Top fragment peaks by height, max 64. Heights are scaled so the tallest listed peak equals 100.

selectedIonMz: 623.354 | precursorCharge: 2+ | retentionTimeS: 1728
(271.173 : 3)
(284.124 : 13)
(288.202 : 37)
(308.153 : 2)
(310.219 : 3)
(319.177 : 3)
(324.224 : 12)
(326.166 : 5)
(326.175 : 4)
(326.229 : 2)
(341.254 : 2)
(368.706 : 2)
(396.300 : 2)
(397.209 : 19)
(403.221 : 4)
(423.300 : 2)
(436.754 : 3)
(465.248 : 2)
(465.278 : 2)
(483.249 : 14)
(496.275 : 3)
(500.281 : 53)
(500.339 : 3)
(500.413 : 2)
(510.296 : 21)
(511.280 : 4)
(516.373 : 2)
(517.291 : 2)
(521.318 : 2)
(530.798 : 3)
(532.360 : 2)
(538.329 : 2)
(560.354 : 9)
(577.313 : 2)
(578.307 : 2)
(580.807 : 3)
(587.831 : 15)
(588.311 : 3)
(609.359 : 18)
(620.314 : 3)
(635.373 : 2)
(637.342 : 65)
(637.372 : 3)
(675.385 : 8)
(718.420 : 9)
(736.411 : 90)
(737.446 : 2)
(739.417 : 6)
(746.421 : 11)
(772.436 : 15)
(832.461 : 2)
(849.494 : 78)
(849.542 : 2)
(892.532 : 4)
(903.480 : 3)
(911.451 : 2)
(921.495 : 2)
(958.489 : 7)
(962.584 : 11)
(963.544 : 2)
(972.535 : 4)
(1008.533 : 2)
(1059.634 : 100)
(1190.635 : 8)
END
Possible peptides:
1) ADPIIVHPDIR	99%
PTMs: none | Formula: C56H92N16O16 | Monoisotopic mass: 1244.6877 Da | Intensity explained: 81% | Bond coverage: 8 of 10 | Protein: 3-methylmercaptopropionyl-CoA dehydrogenase (BruAb2_0437, Q578S3) | Protein positions: 337-347 | Order taken from the database: P8-D9, I10-R11
Peak assignments: 271.173 y2-NH3; 284.124 b3; 288.202 y2; 319.177 y5(2+); 368.706 y6(2+); 397.209 b4; 483.249 y4-NH3; 500.281 y4; 510.296 b5; 521.318 y9-H2O(2+); 560.354 internal-PIIVH; 587.831 y10(2+); 609.359 b6; 620.314 y5-NH3; 637.342 y5; 718.420 a7; 736.411 y6; 746.421 b7; 832.461 y7-NH3; 849.494 y7; 958.489 b9; 962.584 y8; 1059.634 y9

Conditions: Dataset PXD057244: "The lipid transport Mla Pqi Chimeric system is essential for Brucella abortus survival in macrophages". This one is from Brucella abortus. The sample: material: cell lysate; extract: Strep-tag affinity pull-down of MpcA (MagStrep XT beads). The proteins were cleaved with trypsin. MS instrument: timsTOF Pro.